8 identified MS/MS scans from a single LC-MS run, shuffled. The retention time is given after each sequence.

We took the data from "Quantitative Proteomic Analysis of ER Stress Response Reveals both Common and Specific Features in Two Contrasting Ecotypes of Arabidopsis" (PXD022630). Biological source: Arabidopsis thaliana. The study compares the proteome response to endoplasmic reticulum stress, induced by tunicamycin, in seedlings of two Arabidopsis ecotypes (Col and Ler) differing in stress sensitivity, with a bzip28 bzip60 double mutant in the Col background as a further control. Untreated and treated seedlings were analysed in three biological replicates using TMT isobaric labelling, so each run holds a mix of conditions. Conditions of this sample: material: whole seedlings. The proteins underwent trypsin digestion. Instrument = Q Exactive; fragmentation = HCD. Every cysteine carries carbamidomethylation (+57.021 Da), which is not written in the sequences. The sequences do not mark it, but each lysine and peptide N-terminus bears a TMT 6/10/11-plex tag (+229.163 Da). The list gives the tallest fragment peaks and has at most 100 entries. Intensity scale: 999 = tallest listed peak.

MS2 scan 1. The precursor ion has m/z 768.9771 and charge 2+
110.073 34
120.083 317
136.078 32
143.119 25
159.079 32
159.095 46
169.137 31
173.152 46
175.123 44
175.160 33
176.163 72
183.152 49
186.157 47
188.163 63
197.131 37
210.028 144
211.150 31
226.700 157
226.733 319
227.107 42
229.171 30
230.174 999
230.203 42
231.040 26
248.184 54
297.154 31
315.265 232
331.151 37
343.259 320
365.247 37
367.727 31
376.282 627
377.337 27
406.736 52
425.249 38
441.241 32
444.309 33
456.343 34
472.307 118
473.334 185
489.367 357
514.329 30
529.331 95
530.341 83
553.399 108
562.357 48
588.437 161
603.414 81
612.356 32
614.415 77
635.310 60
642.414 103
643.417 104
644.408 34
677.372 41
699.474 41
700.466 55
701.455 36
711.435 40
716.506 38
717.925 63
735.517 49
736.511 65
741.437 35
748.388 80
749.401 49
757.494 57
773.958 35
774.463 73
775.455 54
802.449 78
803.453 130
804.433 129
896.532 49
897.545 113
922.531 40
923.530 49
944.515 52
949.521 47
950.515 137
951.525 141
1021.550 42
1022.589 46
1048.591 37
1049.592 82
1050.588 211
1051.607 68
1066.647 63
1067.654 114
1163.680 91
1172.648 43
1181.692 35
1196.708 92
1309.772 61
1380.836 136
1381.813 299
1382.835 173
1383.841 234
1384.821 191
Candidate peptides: {"LEGLCFVLK": "firm, 99%"}
What each peak is: 120.08 -> F immonium; 230.17 -> intact tag; 315.27 -> a(1); 331.15 -> internal-GLC; 343.26 -> b(1); 376.28 -> y(1); 444.31 -> a(2); 472.31 -> b(2); 489.37 -> y(2); 529.33 -> b(3); 588.44 -> y(3); 614.42 -> a(4); 642.41 -> b(4); 735.52 -> y(4); 774.46 -> a(5); 775.46 -> a(5) 13C; 802.45 -> b(5); 949.52 -> b(6); 1048.59 -> b(7)
Retention time: 44.6 min

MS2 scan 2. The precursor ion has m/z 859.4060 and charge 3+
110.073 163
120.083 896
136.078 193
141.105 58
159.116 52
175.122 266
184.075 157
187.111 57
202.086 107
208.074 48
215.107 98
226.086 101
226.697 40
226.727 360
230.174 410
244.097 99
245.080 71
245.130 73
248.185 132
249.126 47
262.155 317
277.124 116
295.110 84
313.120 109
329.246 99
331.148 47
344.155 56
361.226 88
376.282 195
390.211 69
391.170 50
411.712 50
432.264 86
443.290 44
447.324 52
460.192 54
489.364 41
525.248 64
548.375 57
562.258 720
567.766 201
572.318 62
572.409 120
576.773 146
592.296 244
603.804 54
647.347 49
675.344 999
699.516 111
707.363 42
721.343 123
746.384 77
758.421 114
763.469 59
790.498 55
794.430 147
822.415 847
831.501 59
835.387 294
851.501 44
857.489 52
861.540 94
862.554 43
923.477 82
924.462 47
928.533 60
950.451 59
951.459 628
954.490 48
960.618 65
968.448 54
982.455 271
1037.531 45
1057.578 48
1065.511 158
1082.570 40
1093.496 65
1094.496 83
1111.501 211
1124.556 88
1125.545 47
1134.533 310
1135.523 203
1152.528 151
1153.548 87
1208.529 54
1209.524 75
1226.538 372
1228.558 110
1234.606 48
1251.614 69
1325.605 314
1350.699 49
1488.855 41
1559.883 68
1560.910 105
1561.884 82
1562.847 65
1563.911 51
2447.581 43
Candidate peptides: {"CGDLFENSVVDEFNECAVSR": "firm, 99%"}
What each peak is: 120.08 -> F immonium; 159.12 -> internal-SV-28; 175.12 -> y(1); 184.08 -> internal-NS-18; 187.11 -> internal-SV; 202.09 -> internal-NS; 215.11 -> internal-VD; 226.09 -> internal-EN-18; 230.17 -> intact tag; 244.10 -> internal-EN; 245.08 -> internal-DE; 245.13 -> y(2)-17; 249.13 -> internal-FE-28; 262.16 -> y(2); 277.12 -> internal-FE; 331.15 -> internal-CAV; 344.16 -> internal-VDE; 361.23 -> y(3); 390.21 -> b(1); 391.17 -> internal-FEN; 432.26 -> y(4); 460.19 -> internal-ECAV; 562.26 -> b(3); 592.30 -> y(5); 647.35 -> a(4); 675.34 -> b(4); 721.34 -> y(6); 794.43 -> a(5); 822.42 -> b(5); 835.39 -> y(7); 923.48 -> a(6); 951.46 -> b(6); 982.46 -> y(8); 1065.51 -> b(7); 1093.50 -> y(9)-18; 1094.50 -> y(9)-18 13C; 1111.50 -> y(9); 1124.56 -> a(8); 1125.55 -> a(8) 13C; 1134.53 -> b(8)-18; 1135.52 -> b(8)-17; 1152.53 -> b(8); 1153.55 -> b(8) 13C; 1208.53 -> y(10)-18; 1209.52 -> y(10)-18 13C; 1226.54 -> y(10); 1251.61 -> b(9); 1325.61 -> y(11)
Retention time: 36.9 min

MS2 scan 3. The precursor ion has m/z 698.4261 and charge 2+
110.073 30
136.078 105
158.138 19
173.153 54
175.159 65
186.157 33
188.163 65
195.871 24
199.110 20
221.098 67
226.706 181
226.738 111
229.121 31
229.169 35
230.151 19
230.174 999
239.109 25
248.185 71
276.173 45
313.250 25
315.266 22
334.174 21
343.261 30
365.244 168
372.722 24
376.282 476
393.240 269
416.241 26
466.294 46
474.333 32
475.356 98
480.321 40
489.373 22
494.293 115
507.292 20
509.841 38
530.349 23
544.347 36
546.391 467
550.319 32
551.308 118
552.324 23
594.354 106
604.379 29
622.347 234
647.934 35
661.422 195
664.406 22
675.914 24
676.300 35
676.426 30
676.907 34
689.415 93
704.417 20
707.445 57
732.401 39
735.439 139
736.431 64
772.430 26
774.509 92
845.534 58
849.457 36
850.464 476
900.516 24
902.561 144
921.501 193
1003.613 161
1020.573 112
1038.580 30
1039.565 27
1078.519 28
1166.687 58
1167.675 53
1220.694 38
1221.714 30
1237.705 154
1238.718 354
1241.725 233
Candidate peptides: {"YTGAIDAVK": "firm, 99%"}
What each peak is: 136.08 -> Y immonium; 229.12 -> internal-ID; 230.17 -> intact tag; 365.24 -> a(1); 376.28 -> y(1); 393.24 -> b(1); 466.29 -> a(2); 475.36 -> y(2); 494.29 -> b(2); 546.39 -> y(3); 551.31 -> b(3); 594.35 -> a(4); 622.35 -> b(4); 661.42 -> y(4); 689.42 -> precursor-18^2; 707.45 -> a(5); 735.44 -> b(5); 736.43 -> b(5) 13C; 774.51 -> y(5); 845.53 -> y(6); 850.46 -> b(6); 902.56 -> y(7); 921.50 -> b(7); 1003.61 -> y(8); 1020.57 -> b(8)
Retention time: 20.7 min

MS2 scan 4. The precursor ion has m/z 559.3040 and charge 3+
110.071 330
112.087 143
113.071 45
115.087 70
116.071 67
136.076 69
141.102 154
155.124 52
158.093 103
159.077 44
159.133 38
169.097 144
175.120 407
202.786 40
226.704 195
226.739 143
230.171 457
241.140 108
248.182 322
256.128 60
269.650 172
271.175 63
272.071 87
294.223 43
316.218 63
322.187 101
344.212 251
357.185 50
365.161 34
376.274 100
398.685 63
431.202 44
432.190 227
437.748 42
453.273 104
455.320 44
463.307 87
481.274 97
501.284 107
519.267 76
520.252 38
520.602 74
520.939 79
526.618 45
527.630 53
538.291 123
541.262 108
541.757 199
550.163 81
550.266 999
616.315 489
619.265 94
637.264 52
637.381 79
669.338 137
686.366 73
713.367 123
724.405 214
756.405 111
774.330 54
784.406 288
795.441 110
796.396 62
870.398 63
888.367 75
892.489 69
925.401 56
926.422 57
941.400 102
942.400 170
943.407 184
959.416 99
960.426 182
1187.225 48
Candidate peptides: {"AAEDPAPASSSSK": "firm, 99%"}
What each peak is: 230.17 -> intact tag; 376.27 -> y(1); 437.75 -> y(7)-18^2; 463.31 -> y(2); 501.28 -> b(3); 616.32 -> b(4); 637.38 -> y(4); 713.37 -> b(5); 724.41 -> y(5); 756.41 -> a(6); 784.41 -> b(6); 795.44 -> y(6); 892.49 -> y(7)
Retention time: 8.1 min

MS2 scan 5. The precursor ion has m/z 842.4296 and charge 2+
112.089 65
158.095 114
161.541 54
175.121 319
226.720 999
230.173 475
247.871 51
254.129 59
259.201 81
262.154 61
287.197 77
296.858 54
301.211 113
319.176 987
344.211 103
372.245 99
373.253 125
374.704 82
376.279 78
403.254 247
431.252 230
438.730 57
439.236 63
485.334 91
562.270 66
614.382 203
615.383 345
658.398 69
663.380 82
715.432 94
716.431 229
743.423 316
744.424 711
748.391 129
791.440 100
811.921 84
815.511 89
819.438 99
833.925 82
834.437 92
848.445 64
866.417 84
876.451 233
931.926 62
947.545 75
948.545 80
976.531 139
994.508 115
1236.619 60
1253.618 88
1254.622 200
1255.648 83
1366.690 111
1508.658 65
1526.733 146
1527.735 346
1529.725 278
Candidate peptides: {"GGSPYGAGVFAGDGSR": "firm, 99%"}
What each peak is: 112.09 -> R-17 immonium; 158.10 -> y(1)-17; 175.12 -> y(1); 230.17 -> intact tag; 259.20 -> a(1); 262.15 -> y(2); 287.20 -> b(1); 319.18 -> y(3); 403.25 -> a(3); 431.25 -> b(3); 562.27 -> y(6); 748.39 -> b(6); 791.44 -> a(7); 819.44 -> b(7); 833.93 -> precursor-17^2; 834.44 -> precursor-17^2 13C; 876.45 -> b(8); 1253.62 -> y(13)
Retention time: 16.9 min

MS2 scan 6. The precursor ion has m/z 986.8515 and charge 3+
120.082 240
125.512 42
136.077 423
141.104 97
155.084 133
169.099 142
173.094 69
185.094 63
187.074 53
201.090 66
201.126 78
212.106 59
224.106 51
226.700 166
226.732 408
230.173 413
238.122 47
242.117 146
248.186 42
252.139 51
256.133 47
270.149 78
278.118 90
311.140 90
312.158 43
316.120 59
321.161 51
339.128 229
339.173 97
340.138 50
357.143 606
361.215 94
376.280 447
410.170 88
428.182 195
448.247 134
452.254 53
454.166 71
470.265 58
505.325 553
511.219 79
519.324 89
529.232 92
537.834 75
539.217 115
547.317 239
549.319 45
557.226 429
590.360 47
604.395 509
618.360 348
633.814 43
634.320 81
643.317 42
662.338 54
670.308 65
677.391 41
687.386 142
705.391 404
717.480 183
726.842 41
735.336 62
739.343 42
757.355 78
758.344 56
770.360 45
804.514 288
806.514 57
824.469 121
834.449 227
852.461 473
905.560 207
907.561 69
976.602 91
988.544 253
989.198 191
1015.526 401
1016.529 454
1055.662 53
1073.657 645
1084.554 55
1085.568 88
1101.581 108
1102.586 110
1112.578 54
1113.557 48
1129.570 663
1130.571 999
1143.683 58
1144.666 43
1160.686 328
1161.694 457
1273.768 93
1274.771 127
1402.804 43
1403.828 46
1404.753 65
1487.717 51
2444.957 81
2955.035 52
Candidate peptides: {"MSVASFYNPGSDAEISPATSLVEK": "firm, 99%"}
What each peak is: 120.08 -> F immonium; 136.08 -> Y immonium; 141.10 -> internal-PA-28; 155.08 -> internal-PG; 169.10 -> internal-PA; 173.09 -> internal-AT; 185.09 -> internal-SP; 187.07 -> internal-DA; 201.09 -> internal-AE; 201.13 -> internal-IS; 212.11 -> internal-NP; 224.11 -> internal-PGS-18; 230.17 -> intact tag; 238.12 -> internal-SPA-18; 242.12 -> internal-PGS; 252.14 -> internal-PAT-18; 256.13 -> internal-SPA; 270.15 -> internal-PAT; 278.12 -> internal-YN; 311.14 -> internal-FY; 316.12 -> internal-DAE; 357.14 -> internal-PGSD; 361.22 -> b(1); 376.28 -> y(1); 428.18 -> internal-PGSDA; 448.25 -> b(2); 470.27 -> internal-PATSL; 505.33 -> y(2); 519.32 -> a(3); 547.32 -> b(3); 557.23 -> internal-PGSDAE; 590.36 -> a(4); 604.40 -> y(3); 618.36 -> b(4); 677.39 -> a(5); 687.39 -> b(5)-18; 705.39 -> b(5); 717.48 -> y(4); 804.51 -> y(5); 824.47 -> a(6); 834.45 -> b(6)-18; 852.46 -> b(6); 905.56 -> y(6); 976.60 -> y(7); 1015.53 -> b(7); 1016.53 -> b(7) 13C; 1073.66 -> y(8); 1101.58 -> a(8); 1102.59 -> a(8) 13C; 1129.57 -> b(8); 1160.69 -> y(9); 1161.69 -> y(9) 13C; 1273.77 -> y(10); 1274.77 -> y(10) 13C; 1402.80 -> y(11); 1403.83 -> y(11) 13C
Retention time: 42.0 min

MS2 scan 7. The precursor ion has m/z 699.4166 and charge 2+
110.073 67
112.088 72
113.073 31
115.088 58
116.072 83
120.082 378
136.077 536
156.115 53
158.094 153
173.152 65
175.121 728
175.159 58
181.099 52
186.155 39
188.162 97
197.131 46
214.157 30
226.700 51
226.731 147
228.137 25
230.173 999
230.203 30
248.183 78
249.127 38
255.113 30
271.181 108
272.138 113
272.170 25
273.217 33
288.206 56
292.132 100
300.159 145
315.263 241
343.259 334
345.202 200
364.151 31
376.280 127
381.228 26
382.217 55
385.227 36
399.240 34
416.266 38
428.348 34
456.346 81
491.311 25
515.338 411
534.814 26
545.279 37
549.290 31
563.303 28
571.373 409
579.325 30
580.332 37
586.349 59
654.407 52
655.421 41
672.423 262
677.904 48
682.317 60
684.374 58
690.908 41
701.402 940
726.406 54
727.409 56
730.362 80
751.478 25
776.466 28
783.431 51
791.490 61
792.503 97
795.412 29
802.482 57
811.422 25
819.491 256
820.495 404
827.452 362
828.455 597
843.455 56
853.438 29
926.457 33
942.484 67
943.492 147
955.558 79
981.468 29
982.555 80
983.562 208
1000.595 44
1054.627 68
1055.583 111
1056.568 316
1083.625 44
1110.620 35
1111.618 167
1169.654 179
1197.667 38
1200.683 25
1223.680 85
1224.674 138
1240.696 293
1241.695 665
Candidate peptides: {"LLDTFYQIR": "firm, 99%"}
What each peak is: 112.09 -> R-17 immonium; 120.08 -> F immonium; 136.08 -> Y immonium; 158.09 -> y(1)-17; 175.12 -> y(1); 230.17 -> intact tag; 271.18 -> y(2)-17; 288.21 -> y(2); 315.26 -> a(1); 343.26 -> b(1); 364.15 -> internal-DTF; 399.24 -> y(3)-17; 416.27 -> y(3); 428.35 -> a(2); 456.35 -> b(2); 571.37 -> b(3); 579.33 -> y(4); 654.41 -> b(4)-18; 655.42 -> b(4)-18 13C; 672.42 -> b(4); 690.91 -> precursor-17^2; 726.41 -> y(5); 791.49 -> a(5); 819.49 -> b(5); 827.45 -> y(6); 942.48 -> y(7); 982.56 -> b(6); 1055.58 -> y(8); 1110.62 -> b(7); 1223.68 -> b(8)
Retention time: 38.4 min

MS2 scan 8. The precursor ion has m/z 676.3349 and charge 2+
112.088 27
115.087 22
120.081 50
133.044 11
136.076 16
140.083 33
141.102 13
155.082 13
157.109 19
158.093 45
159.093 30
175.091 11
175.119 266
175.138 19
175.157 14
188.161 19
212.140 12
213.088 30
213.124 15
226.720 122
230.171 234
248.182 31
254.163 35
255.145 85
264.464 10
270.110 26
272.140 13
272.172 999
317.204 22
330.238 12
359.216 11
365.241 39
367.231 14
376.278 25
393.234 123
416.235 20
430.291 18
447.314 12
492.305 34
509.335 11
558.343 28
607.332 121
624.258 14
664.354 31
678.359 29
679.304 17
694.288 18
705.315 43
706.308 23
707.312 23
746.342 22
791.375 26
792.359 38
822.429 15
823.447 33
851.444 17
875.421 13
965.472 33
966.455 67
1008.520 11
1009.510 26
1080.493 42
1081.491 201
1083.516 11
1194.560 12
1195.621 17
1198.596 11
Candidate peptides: {"YVDGWDDPR": "firm, 99%"}
What each peak is: 112.09 -> R-17 immonium; 136.08 -> Y immonium; 157.11 -> y(1)-18; 158.09 -> y(1)-17; 159.09 -> W immonium; 175.12 -> y(1); 213.09 -> internal-DP; 230.17 -> intact tag; 254.16 -> y(2)-18; 255.15 -> y(2)-17; 272.17 -> y(2); 365.24 -> a(1); 393.23 -> b(1); 492.31 -> b(2); 607.33 -> b(3); 664.35 -> b(4); 965.47 -> b(6); 1080.49 -> b(7)
Retention time: 17.9 min